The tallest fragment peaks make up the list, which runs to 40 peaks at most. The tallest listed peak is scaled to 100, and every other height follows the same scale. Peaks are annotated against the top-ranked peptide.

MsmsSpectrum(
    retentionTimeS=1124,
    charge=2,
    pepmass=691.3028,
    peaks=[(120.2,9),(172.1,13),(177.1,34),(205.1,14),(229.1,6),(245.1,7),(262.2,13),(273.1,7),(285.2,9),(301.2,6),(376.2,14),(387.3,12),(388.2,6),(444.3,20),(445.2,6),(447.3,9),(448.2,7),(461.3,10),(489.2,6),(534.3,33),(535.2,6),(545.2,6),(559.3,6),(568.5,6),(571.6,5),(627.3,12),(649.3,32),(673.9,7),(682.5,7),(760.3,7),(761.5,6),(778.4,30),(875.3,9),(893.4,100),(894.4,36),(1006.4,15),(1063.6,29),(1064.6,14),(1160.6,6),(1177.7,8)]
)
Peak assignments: 893.4 y8, 894.4 y8 isotope, 177.1 a2, 534.3 y5, 649.3 y6, 778.4 y7, 1063.6 y10, 1006.4 y9, 376.2 b4, 205.1 b2, 1064.6 y10 isotope, 262.2 y2, 461.3 a5, 447.3 y4, 875.3 y8-H2O, 120.2 imm(F), 1177.7 y11, 245.1 y2-NH3, 682.5 parent-H2O 2+, 760.3 y7-H2O, 301.2 b3-H2O, 489.2 b5, 535.2 y5 isotope, 1160.6 y11-NH3
Likeliest peptide: GFNGLDEDSGQSR
P(correct): 0.99
Modified residues: none | Elemental formula: C55H84N18O24 | Precursor error: +0.3 ppm | Backbone bonds with an ion: 9 of 12 | Species: Ruminiclostridium cellulolyticum | Precursor neutral mass: 1380.591 Da

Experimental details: Recorded for this sample: organism: Ruminiclostridium cellulolyticum + Desulfovibrio vulgaris + Methanospirillum hungatei + Methanosaeta concilii; strain: H10 + Hildenborough + JF-1 + GP6; material: cells (quad-culture cell pellet); medium: modified VM medium with 10 g/L cellulose. Digested with trypsin. Which instrument and fragmentation? LTQ Orbitrap Elite and HCD. MS2 resolution: low (0.5 m/z tolerance).